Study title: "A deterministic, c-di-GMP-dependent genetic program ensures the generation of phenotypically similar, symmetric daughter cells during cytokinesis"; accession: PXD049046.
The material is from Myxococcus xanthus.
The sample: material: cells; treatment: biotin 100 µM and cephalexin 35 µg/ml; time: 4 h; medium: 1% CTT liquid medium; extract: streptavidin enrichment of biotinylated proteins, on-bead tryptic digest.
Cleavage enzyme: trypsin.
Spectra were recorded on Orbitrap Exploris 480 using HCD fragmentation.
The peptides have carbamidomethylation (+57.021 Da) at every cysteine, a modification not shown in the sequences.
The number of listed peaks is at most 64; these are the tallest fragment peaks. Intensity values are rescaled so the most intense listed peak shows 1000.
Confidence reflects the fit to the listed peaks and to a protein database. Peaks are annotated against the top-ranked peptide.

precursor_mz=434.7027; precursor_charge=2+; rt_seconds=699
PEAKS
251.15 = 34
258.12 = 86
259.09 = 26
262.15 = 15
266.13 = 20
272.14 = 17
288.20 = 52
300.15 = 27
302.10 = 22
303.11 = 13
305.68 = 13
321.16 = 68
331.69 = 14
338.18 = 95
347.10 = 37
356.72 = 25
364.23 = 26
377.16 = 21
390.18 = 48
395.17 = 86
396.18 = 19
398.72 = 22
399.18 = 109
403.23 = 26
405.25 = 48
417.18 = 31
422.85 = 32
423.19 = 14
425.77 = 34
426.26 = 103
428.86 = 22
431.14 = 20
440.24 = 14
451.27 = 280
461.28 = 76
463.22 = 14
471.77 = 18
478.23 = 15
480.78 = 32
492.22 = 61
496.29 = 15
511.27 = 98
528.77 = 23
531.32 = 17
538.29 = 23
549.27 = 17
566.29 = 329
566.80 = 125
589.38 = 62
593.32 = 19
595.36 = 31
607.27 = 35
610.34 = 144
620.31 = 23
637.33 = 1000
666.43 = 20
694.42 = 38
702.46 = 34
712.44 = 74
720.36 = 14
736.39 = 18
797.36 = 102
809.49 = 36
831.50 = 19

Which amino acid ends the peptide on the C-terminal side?
Arginine [R].

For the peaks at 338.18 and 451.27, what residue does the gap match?
The spacing comes out at 113.09. That corresponds to leucine or isoleucine (L/I), residue mass 113.08.

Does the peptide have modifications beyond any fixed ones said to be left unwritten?
No, none to report.

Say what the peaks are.
ion	m/z
y2 +YR	338.18
y3 +I	451.27
y4 +D	566.29
y5 +A	637.33
y6 +C	797.36
y6(2+)	399.18
b3 +ACA	303.11
y2-17	321.16
y4-17	549.27
y5-17	620.31
y6-18(2+)	390.18
internal ADI	300.15
internal CAD	347.10

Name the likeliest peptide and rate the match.
ACADIYR (almost certain)
Probable co-eluting peptide: AHGEPLGDEEIKGTKR (4+, m/z 434.98): b3 266.13, b4 395.17, y4 461.28, b5 492.22, y5 589.38, y6 702.46, y7 831.50